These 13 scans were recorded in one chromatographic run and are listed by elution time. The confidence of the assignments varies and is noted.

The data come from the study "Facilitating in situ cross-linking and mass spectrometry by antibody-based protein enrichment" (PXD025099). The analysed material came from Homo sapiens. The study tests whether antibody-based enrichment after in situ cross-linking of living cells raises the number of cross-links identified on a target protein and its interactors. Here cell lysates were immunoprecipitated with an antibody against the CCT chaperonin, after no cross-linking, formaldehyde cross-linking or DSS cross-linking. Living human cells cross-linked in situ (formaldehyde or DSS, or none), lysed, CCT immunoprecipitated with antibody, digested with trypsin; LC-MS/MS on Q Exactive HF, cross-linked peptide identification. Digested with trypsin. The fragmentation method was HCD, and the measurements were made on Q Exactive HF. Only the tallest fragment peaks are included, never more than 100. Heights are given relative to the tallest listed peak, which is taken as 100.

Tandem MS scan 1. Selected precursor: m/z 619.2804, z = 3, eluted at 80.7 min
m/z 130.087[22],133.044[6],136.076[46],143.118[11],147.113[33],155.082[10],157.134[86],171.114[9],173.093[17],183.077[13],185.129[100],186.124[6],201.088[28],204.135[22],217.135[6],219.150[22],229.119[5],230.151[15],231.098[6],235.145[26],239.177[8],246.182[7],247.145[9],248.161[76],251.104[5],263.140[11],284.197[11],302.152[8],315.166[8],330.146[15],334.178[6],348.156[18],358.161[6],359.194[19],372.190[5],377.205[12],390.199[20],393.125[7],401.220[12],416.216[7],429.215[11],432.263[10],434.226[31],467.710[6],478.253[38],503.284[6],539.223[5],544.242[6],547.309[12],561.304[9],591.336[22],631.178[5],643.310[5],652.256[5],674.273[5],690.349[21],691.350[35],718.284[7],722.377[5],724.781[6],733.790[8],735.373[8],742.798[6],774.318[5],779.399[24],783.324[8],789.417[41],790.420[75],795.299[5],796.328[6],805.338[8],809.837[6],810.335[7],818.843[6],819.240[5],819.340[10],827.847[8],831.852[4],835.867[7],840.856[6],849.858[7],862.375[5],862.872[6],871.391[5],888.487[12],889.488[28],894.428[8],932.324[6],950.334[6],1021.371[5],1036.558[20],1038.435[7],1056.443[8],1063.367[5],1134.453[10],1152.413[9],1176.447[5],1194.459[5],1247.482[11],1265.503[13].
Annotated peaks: none made
Rank 1: none found

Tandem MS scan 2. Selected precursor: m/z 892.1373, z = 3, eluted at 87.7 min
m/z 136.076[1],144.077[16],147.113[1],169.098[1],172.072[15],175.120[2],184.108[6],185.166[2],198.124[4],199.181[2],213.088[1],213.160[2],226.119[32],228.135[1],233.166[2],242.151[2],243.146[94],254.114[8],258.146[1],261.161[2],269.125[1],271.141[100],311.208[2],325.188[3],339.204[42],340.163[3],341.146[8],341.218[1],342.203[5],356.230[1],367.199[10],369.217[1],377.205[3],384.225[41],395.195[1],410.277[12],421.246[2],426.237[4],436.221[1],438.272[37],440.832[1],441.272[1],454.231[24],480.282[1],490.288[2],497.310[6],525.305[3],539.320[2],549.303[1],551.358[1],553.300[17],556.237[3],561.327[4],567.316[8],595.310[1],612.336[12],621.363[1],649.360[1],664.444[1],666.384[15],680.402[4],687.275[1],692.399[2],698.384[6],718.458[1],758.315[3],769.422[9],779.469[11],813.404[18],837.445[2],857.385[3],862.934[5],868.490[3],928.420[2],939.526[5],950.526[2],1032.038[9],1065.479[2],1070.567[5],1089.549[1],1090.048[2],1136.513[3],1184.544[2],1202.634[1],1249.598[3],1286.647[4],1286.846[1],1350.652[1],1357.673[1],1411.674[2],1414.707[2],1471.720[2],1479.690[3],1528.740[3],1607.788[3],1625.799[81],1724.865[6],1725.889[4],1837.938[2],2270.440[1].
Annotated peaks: 144.077 a_1+; 147.113 y_1+; 172.072 b_1+; 185.166 internal VL-CO; 198.124 internal PQ-CO; 213.088 internal DP; 213.160 internal VL; 226.119 internal PQ; 242.151 internal QL; 243.146 a_2+; 254.114 b_2-NH3+; 258.146 y_2-H2O+; 269.125 internal PGGG; 271.141 b_2+; 339.204 internal PQL; 340.163 internal PGGGA; 341.146 internal DPQ; 341.218 internal QLV; 342.203 internal LLD; 356.230 a_3+; 367.199 b_3-NH3+; 377.205 y_3+; 384.225 b_3+; 426.237 y_8-NH3++; 438.272 internal PQLV; 441.272 internal VLLD; 454.231 internal LDPQ; 480.282 b_4-NH3+; 490.288 y_4+; 497.310 b_4+; 561.327 y_5+; 595.310 b_5-NH3+; 612.336 b_5+; 698.384 y_6+; 769.422 y_7+; 813.404 y_17++; 837.445 b_7+; 862.934 y_18++; 868.490 y_8+; 939.526 y_9+; 950.526 b_8+; 1032.038 y_21++; 1070.567 y_10+; 1089.549 y_22++; 1090.048 y_22++ 13C; 1202.634 y_24++; 1286.647 y_12+; 1357.673 y_13+; 1414.707 y_14+; 1471.720 y_15+; 1528.740 y_16+; 1607.788 y_17-H2O+; 1625.799 y_17+; 1724.865 y_18+; 1837.938 y_19+
Rank 1: (cam)-NVLLDPQLVPGGGASEMAVAHALTEK (80%)

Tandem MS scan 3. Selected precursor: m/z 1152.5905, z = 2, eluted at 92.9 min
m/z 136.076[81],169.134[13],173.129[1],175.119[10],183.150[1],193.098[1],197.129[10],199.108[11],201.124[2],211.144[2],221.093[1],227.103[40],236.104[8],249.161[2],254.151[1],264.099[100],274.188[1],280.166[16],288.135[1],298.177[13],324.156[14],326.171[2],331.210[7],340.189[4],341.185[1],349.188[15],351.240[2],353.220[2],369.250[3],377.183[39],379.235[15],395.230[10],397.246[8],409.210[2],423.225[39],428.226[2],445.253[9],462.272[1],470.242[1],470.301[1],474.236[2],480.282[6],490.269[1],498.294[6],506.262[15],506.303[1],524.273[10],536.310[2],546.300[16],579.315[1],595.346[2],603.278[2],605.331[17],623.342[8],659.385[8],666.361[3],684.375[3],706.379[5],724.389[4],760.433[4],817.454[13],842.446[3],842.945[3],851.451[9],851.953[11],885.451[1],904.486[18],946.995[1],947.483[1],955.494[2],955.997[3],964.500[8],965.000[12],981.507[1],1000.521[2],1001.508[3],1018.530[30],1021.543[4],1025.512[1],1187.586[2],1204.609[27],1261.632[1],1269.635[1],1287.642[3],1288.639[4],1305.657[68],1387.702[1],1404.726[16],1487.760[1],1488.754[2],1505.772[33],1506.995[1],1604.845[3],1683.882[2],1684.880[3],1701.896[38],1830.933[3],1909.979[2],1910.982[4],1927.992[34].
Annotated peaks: 136.076 Y immonium; 169.134 internal PV-CO; 173.129 internal VT-CO; 175.119 y_1+; 183.150 internal LP-CO; 197.129 internal PV; 199.108 internal PE-CO; 201.124 internal VT; 211.144 internal LP; 227.103 internal PE; 236.104 a_2+; 264.099 b_2+; 274.188 y_2+; 280.166 internal PVT-H2O; 288.135 internal TW; 298.177 internal PVT; 324.156 internal PEP; 326.171 internal EPV; 331.210 y_3+; 340.189 internal LPE; 349.188 a_3+; 377.183 b_3+; 397.246 internal PVTV; 423.225 internal PEPV; 428.226 y_4-NH3+; 445.253 y_4+; 474.236 b_4+; 498.294 internal PVTVT; 524.273 internal PEPVT; 546.300 y_5+; 603.278 b_5+; 623.342 internal PEPVTV; 659.385 y_6+; 684.375 internal PVTVTW; 760.433 y_7+; 817.454 y_8+; 842.446 y_16-H2O++; 842.945 y_16-NH3++; 851.451 y_16++; 851.953 y_16++ 13C; 904.486 y_9+; 955.494 y_18-H2O++; 955.997 y_18-H2O++ 13C; 964.500 y_18++; 965.000 y_18++ 13C; 981.507 b_9-H2O+; 1000.521 y_10-H2O+; 1001.508 y_10-NH3+; 1018.530 y_10+; 1187.586 y_11-NH3+; 1204.609 y_11+; 1287.642 y_12-H2O+; 1288.639 y_12-NH3+; 1305.657 y_12+; 1387.702 y_13-NH3+; 1404.726 y_13+; 1487.760 y_14-H2O+; 1488.754 y_14-NH3+; 1505.772 y_14+; 1604.845 y_15+; 1683.882 y_16-H2O+; 1684.880 y_16-NH3+; 1701.896 y_16+; 1830.933 y_17+; 1909.979 y_18-H2O+; 1910.982 y_18-H2O+ 13C; 1927.992 y_18+
Rank 1: (carb)-GYLPEPVTVTWNSGTLTNGVR (90%)

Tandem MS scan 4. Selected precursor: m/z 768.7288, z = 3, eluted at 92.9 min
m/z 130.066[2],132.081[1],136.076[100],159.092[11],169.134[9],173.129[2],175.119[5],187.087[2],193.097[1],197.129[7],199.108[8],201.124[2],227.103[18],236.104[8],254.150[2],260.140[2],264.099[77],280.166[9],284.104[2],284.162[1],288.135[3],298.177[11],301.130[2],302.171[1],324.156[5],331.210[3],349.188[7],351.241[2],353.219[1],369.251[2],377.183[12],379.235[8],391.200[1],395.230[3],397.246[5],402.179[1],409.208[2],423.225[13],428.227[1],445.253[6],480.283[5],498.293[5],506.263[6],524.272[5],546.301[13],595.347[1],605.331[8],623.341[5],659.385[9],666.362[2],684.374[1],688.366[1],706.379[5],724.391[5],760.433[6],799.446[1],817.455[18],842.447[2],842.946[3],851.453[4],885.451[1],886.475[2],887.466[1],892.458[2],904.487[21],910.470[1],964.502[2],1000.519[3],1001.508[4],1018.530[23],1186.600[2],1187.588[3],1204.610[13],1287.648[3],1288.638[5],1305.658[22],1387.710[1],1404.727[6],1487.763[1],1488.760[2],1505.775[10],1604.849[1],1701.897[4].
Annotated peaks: 136.076 Y immonium; 159.092 W immonium; 169.134 internal PV-CO; 173.129 internal VT-CO; 175.119 y_1+; 197.129 internal PV; 199.108 internal PE-CO; 201.124 internal VT; 227.103 internal PE; 236.104 a_2+; 260.140 internal TW-CO; 264.099 b_2+; 280.166 internal PVT-H2O; 284.162 internal TVT-H2O; 288.135 internal TW; 298.177 internal PVT; 301.130 internal WN; 302.171 internal TVT; 324.156 internal PEP; 331.210 y_3+; 349.188 a_3+; 377.183 b_3+; 397.246 internal PVTV; 402.179 internal TWN; 423.225 internal PEPV; 428.227 y_4-NH3+; 445.253 y_4+; 498.293 internal PVTVT; 524.272 internal PEPVT; 546.301 y_5+; 623.341 internal PEPVTV; 659.385 y_6+; 684.374 internal PVTVTW; 760.433 y_7+; 799.446 y_8-H2O+; 817.455 y_8+; 842.447 y_16-H2O++; 842.946 y_16-NH3++; 851.453 y_16++; 886.475 y_9-H2O+; 887.466 y_9-NH3+; 904.487 y_9+; 964.502 y_18++; 1000.519 y_10-H2O+; 1001.508 y_10-NH3+; 1018.530 y_10+; 1186.600 y_11-H2O+; 1187.588 y_11-NH3+; 1204.610 y_11+; 1287.648 y_12-H2O+; 1288.638 y_12-NH3+; 1305.658 y_12+; 1387.710 y_13-NH3+; 1404.727 y_13+; 1487.763 y_14-H2O+; 1488.760 y_14-NH3+; 1505.775 y_14+; 1604.849 y_15+; 1701.897 y_16+
Rank 1: (carb)-GYLPEPVTVTWNSGTLTNGVR (85%)

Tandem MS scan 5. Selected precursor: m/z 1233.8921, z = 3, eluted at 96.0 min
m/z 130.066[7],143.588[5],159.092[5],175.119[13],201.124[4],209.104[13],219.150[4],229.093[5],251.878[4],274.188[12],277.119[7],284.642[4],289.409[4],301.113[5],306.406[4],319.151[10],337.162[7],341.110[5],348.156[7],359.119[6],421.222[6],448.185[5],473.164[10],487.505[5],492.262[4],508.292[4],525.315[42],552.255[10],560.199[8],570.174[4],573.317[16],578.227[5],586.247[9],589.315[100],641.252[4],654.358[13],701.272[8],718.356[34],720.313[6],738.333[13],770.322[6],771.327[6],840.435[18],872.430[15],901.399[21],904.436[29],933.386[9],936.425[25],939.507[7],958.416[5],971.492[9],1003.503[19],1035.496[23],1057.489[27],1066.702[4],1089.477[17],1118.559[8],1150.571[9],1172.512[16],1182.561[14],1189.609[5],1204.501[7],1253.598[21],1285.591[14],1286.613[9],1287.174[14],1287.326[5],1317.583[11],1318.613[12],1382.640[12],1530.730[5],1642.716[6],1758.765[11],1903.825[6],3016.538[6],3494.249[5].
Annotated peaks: 159.092 W immonium; 175.119 y_1+; 209.104 b_2+; 229.093 internal NN; 274.188 y_2+; 277.119 internal FE; 301.113 internal ADN; 319.151 b_3-H2O+; 337.162 b_3+; 341.110 internal NED-H2O; 348.156 internal FEA; 359.119 internal NED; 421.222 y_3+; 448.185 internal ADNF; 473.164 internal NNED; 492.262 y_4+; 525.315 y_5-CH4SO+; 552.255 b_6+; 589.315 y_5+; 654.358 y_6-CH4SO+; 718.356 y_6+; 738.333 b_7+; 872.430 y_7-CH4SO+; 901.399 b_8+; 936.425 y_7+; 958.416 b_9+; 971.492 y_8-CH4SO+; 1035.496 y_8+; 1057.489 b_10+; 1118.559 y_9-CH4SO+; 1172.512 b_11+; 1182.561 y_9+; 1189.609 y_10-CH4SO+; 1253.598 y_10+; 1285.591 b_12+; 1382.640 y_11+; 1642.716 b_15+; 1758.765 y_14+
Rank 1: HAQGGTWYGVDINNEDIADNFEAFVW(diox)EPAM(ox)VR (85%)

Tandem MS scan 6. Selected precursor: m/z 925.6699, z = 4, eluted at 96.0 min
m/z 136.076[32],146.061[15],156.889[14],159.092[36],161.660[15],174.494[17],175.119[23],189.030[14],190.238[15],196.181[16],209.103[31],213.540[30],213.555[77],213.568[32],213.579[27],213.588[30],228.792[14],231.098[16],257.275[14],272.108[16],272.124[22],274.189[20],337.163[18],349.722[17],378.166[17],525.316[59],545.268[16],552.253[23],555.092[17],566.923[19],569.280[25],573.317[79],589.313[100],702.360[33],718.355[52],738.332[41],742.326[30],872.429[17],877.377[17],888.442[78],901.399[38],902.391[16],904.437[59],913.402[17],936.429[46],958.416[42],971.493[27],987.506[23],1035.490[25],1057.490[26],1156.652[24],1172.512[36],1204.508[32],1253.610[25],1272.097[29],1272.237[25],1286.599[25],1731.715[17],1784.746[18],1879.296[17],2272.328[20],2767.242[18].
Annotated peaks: 136.076 Y immonium; 159.092 W immonium; 175.119 y_1+; 209.103 b_2+; 272.124 internal GVD; 274.189 y_2+; 337.163 b_3+; 525.316 y_5-CH4SO+; 552.253 b_6+; 589.313 y_5+; 718.355 y_6+; 738.332 b_7+; 872.429 y_7-CH4SO+; 901.399 b_8+; 936.429 y_7+; 958.416 b_9+; 971.493 y_8-CH4SO+; 1035.490 y_8+; 1057.490 b_10+; 1172.512 b_11+; 1253.610 y_10+
Rank 1: HAQGGTWYGVDINNEDIADNFEAFVW(diox)EPAM(ox)VR (40%)

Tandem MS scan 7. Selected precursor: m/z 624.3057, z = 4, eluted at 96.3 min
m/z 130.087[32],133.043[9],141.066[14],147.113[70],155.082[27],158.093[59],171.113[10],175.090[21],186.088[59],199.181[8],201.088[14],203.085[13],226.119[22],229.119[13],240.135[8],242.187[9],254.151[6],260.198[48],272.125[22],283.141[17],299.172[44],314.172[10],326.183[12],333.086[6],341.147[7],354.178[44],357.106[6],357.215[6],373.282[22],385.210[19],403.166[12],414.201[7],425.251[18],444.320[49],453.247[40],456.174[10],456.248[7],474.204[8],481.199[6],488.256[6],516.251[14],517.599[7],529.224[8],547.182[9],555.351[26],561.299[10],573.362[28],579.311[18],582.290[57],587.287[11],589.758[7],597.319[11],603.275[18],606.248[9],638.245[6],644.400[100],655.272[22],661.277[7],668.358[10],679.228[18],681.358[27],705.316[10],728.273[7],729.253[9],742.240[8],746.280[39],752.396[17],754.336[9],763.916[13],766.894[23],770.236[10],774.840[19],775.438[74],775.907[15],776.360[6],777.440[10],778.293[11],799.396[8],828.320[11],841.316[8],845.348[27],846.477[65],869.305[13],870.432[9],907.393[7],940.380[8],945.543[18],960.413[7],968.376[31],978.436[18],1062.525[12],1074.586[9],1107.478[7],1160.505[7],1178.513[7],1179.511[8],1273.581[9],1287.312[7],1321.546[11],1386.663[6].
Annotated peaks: 130.087 y_1-NH3+; 133.043 C(cam) immonium; 147.113 y_1+; 155.082 internal PG; 158.093 a_2+; 171.113 internal AV; 175.090 internal AM-CO; 186.088 b_2+; 201.088 internal AE; 203.085 internal AM; 226.119 internal PGA; 229.119 internal ID; 242.187 y_2-H2O+; 254.151 internal VPG; 260.198 y_2+; 272.125 internal AEA; 283.141 internal PGAG; 299.172 b_3+; 314.172 internal EAL; 354.178 internal PGAGA; 373.282 y_3+; 385.210 internal AEAL; 403.166 internal AMAE; 414.201 b_4+; 444.320 y_4+; 453.247 internal PGAGAV; 555.351 y_5-H2O+; 573.362 y_5+; 644.400 y_6+; 742.240 a_7+; 763.916 y_16++; 770.236 b_7+; 775.438 y_7+; 841.316 a_8+; 846.477 y_8+; 869.305 b_8+; 940.380 a_9+; 945.543 y_9+; 968.376 b_9+; 1074.586 y_10+; 1321.546 b_14+
Rank 1: NAIDDGC(cam)VVPGAGAVEVAMAEALIK + an aluminium ion in place of three protons (+23.958 Da) (site open) (90%)

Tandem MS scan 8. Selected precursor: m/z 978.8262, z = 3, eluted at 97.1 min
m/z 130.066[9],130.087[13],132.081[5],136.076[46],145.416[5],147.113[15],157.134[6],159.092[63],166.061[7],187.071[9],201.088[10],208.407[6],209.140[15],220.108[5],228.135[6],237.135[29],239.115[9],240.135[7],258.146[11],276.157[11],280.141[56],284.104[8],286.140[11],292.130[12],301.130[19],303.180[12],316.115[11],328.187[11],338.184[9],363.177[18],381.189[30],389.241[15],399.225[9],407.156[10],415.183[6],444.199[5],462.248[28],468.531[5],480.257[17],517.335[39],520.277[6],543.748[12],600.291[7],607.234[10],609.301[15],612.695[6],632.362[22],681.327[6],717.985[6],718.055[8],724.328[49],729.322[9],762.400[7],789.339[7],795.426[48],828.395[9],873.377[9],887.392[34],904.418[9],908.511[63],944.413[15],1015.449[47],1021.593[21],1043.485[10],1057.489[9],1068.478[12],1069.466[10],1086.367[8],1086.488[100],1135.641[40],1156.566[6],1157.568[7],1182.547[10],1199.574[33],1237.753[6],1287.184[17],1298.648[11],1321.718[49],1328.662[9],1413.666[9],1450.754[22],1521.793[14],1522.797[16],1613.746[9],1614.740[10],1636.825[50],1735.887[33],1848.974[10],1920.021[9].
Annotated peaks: 130.087 y_1-NH3+; 136.076 Y immonium; 147.113 y_1+; 159.092 W immonium; 187.071 internal DA; 201.088 internal AE; 228.135 internal NI; 239.115 internal HT; 258.146 y_2-H2O+; 276.157 y_2+; 280.141 b_2+; 286.140 internal VDA; 292.130 internal YQ; 301.130 internal WN; 316.115 internal DAE; 328.187 internal IVD; 338.184 internal HTV; 363.177 b_3-H2O+; 381.189 b_3+; 389.241 y_3+; 399.225 internal AIVD; 407.156 internal DYQ; 415.183 internal VDAE; 444.199 b_7++; 462.248 b_4-H2O+; 480.257 b_4+; 517.335 y_4+; 520.277 internal LYDK; 543.748 b_9++; 600.291 b_10++; 609.301 b_5+; 632.362 y_5+; 724.328 b_6+; 795.426 y_6+; 887.392 b_7+; 908.511 y_7+; 1015.449 b_8+; 1021.593 y_8+; 1068.478 b_9-H2O+; 1069.466 b_9-NH3+; 1086.488 b_9+; 1135.641 y_9+; 1182.547 b_10-NH3+; 1199.574 b_10+; 1298.648 b_11+; 1321.718 y_10+; 1413.666 b_12+; 1450.754 y_11+; 1521.793 y_12+; 1522.797 y_12+ 13C; 1613.746 b_14+; 1614.740 b_14+ 13C; 1636.825 y_13+; 1735.887 y_14+; 1848.974 y_15+; 1920.021 y_16+
Rank 1: (carb)-VHTVEDYQAIVDAEWNILYDKLEK (85%)

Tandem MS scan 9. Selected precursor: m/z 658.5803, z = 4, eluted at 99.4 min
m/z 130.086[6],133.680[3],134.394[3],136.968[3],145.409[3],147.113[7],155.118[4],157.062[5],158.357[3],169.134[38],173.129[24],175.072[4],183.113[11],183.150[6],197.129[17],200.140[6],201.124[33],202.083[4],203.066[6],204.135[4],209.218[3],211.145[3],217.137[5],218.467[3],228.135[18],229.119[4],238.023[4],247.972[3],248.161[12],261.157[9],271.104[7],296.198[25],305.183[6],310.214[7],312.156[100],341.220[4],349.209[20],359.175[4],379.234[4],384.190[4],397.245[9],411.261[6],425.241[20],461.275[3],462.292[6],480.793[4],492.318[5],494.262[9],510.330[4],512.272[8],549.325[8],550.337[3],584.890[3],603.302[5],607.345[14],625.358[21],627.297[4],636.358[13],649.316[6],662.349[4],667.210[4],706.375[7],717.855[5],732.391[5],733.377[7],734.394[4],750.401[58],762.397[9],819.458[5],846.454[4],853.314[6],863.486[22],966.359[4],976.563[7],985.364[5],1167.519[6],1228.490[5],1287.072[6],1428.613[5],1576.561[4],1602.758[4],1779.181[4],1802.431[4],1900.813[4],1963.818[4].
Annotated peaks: 130.086 y_1-NH3+; 147.113 y_1+; 173.129 a_2+; 183.113 b_2-H2O+; 201.124 b_2+; 248.161 y_2+; 296.198 b_3-H2O+; 310.214 internal IPV; 341.220 internal LNI; 349.209 y_3+; 359.175 internal MLN; 397.245 internal SIPV; 411.261 b_4+; 462.292 y_4+; 492.318 b_5-H2O+; 510.330 b_5+; 549.325 y_5+; 636.358 y_6+; 649.316 b_6+; 732.391 y_7-H2O+; 750.401 y_7+; 762.397 b_7+; 846.454 y_8-NH3+; 863.486 y_8+; 976.563 y_9+; 1428.613 b_13+
Rank 1: ISIPVDISDSDMMLNIINSSITTK with an aluminium ion in place of three protons (+23.958 Da); the site is not settled (90%)

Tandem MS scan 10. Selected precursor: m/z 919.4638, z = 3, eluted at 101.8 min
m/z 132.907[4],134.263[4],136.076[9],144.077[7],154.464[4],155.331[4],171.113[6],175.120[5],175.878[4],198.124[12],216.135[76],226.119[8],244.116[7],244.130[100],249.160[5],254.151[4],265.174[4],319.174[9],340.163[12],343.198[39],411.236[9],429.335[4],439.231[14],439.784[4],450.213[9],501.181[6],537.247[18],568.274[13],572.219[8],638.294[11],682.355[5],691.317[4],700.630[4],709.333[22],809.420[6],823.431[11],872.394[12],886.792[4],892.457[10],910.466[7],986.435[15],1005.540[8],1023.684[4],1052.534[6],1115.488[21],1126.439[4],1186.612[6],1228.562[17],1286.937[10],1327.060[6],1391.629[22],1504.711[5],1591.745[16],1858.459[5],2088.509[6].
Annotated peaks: 136.076 Y immonium; 171.113 internal AV; 175.120 y_1+; 216.135 a_2+; 226.119 b_2-H2O+; 244.130 b_2+; 254.151 internal VPG; 319.174 y_3+; 340.163 internal PGGGA; 343.198 b_3+; 439.231 internal PGGGAV; 450.213 y_4+; 537.247 y_5+; 638.294 y_6+; 682.355 b_8+; 691.317 y_7-H2O+; 709.333 y_7+; 872.394 y_8+; 892.457 b_10-H2O+; 910.466 b_10+; 986.435 y_9+; 1052.534 b_12+; 1115.488 y_10+; 1228.562 y_11+; 1391.629 y_12+; 1504.711 y_13+; 1591.745 y_14+
Rank 1: (cam)-SVVPGGGAVEAALSIYLENYATSMGSR (75%)

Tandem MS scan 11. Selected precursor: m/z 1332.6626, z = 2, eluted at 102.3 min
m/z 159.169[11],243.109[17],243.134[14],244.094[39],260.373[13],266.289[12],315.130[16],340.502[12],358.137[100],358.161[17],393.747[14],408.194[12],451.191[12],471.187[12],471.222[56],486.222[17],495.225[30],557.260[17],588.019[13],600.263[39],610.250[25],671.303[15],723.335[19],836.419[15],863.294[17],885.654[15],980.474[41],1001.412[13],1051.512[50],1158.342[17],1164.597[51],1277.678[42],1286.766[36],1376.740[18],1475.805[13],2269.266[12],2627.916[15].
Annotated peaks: 243.109 b_2+; 243.134 internal IE; 244.094 internal QD; 358.137 b_3+; 358.161 internal DIE; 408.194 y_3+; 471.222 b_4+; 486.222 internal QDIE; 495.225 y_4+; 600.263 b_5+; 610.250 y_5+; 671.303 b_6+; 723.335 y_6+; 836.419 y_7+; 980.474 y_9+; 1001.412 b_10+; 1051.512 y_10+; 1164.597 y_11+; 1277.678 y_12+; 1376.740 y_13+; 1475.805 y_14+
Rank 1: (carb)-AQDIEAGDGTTSVVIIAGSLLDSC(cam)TK (90%)

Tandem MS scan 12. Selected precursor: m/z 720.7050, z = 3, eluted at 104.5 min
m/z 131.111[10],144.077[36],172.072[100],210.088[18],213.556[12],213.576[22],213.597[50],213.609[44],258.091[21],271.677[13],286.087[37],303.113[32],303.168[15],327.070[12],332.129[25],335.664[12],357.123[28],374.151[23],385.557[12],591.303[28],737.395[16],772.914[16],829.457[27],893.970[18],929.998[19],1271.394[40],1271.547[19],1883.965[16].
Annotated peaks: 144.077 a_1+; 172.072 b_1+; 286.087 b_2-NH3+; 303.113 b_2+; 332.129 internal MAE; 357.123 b_3-NH3+; 374.151 b_3+; 591.303 y_4+; 737.395 y_13++; 772.914 y_14++; 829.457 y_15++; 893.970 y_16++
Rank 1: (carb)-QMAEIAVNAVLTVADMERR (40%)

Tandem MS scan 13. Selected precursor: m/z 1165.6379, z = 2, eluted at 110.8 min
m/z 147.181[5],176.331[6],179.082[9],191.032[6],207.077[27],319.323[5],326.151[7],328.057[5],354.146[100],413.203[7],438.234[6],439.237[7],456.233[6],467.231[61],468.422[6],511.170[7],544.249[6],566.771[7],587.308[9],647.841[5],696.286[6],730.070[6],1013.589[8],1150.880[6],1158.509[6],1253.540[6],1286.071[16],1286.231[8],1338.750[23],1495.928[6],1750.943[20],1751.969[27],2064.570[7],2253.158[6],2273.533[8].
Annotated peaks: 179.082 a_1+; 207.077 b_1+; 326.151 a_2+; 354.146 b_2+; 413.203 internal LPDS; 439.237 a_3+; 467.231 b_3+; 587.308 y_5+; 1013.589 y_9+; 1338.750 y_12+; 1750.943 y_16+
Rank 1: (carb)-YFILPDSLPLDTLLVDVEPK (40%)